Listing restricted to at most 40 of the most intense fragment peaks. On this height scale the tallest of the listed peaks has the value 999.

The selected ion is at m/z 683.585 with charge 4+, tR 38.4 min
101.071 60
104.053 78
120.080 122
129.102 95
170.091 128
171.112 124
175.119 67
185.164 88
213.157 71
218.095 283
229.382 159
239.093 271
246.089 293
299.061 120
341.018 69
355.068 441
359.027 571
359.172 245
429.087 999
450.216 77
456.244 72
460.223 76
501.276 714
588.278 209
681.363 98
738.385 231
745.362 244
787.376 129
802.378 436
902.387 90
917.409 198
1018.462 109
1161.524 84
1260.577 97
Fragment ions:
ion	m/z
y1	175.119
y4	501.276
y6	745.362
y7	802.378
y8	917.409
y9	1018.462
b2	246.089
b3	359.172
b4	460.223
b6	588.278
b8	787.376
b13	1260.577
y6-CH4SO	681.363
y7-CH4SO	738.385
a2	218.095
int GI	171.112
int LV-CO	185.164
int LV	213.157
imm Q	101.071
imm M	104.053
Interpretation: NMITGAAQMDGGILVVAATDGPM(+15.99)PQTR
P(correct): 90%
PTMs: oxidation on M23; Elemental formula: C113H191N33O39S3; Matched intensity: 54%; Bond coverage: 12 of 26; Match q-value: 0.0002; From protein: Elongation factor Tu-B (tufB, Q9KUZ6); Location: 91-117; Species: Vibrio cholerae; Observed mass: 2730.311 Da; Order taken from the database: N1-M2, G5-A6, A7-Q8, M9-I13, L14-A18, P22-M23, P24-T26

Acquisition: Species of origin: Vibrio cholerae O1 biovar El Tor str. N16961. Sample details: material: cell lysate immunoprecipitate; genotype: wild type with SPA-tagged vcdP over-expression plasmid; treatment: anti-FLAG pull-down; medium: LB; time: mid-log phase. Proteolysis was carried out with trypsin. How were the spectra acquired? On Q Exactive Plus, using HCD.